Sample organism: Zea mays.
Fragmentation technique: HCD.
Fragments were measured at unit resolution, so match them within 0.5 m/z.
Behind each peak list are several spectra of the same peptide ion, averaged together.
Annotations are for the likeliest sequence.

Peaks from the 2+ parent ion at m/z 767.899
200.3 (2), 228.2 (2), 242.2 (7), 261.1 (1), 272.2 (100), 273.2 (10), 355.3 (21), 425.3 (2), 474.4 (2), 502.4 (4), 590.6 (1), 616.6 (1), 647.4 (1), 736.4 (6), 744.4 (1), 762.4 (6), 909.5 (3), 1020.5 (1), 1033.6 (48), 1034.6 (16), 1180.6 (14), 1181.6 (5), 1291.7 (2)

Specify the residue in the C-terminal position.
R, that is, arginine.

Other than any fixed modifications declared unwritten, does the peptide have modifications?
The answer is no.

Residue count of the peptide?
13 residues long.

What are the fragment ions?
y_2	272.2
y_6	736.4
y_9	1033.6
y_10	1180.6
b_3	355.3
y_11-NH3	1291.7
a_4	474.4
y_9 iso1	1034.6
y_10 iso1	1181.6

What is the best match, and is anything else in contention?
LLQFPSLFSDDPR, probability 0.99

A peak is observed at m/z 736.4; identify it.
m/z 736.4 is identified as y_6, representing the last 6 residues (FSDDPR), charge 1+.

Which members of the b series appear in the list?
b3.

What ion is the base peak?
The signal at m/z 272.2 corresponds to y_2, namely the last 2 residues (PR), charge 1+.

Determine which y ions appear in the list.
y2, y6, y9 and y10.